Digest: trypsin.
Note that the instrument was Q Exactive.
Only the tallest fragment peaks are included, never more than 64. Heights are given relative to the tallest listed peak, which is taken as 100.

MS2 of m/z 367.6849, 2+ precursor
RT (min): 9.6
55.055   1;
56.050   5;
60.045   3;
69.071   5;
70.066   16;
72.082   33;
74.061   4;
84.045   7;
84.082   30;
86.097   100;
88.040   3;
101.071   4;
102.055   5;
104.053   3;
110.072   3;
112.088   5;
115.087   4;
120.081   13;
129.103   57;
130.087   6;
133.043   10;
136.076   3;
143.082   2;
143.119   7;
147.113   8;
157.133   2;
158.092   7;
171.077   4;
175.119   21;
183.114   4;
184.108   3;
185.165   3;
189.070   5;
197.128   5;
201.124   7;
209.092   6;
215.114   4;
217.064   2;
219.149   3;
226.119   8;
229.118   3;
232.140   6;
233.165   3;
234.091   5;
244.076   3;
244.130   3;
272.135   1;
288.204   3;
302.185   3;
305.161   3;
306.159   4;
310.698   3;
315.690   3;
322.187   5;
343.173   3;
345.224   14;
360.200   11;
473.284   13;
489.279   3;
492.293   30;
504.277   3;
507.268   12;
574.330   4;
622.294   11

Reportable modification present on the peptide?
Modified: yes (carbamidomethylation on C2).

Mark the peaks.
175.119 y1; 288.204 y2; 345.224 y3; 473.284 y5; 158.092 y1-NH3; 244.076 b2-H2O; 74.061 a1; 234.091 a2; 86.097 imm. L/I; 112.088 imm. R-NH3; 133.043 imm. C(cam)

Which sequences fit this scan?
TC[Carbamidomethyl]AGGIR
Est. probability: 0.85
Next best: TC[Carbamidomethyl]AGGLR (0.05)
These differ only by I and L, which have the same mass.

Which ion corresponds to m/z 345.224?
The peak at m/z 345.224 comes from y3, that is, the last 3 residues (GIR), charge 1+.

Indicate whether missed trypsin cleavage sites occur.
Missed sites: 0.

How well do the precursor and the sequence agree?
That is an error of +1.5 ppm, since the calculated m/z is 367.6843.

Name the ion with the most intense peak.
The signal at m/z 86.097 is annotated imm. L/I: the immonium ion of leucine or isoleucine.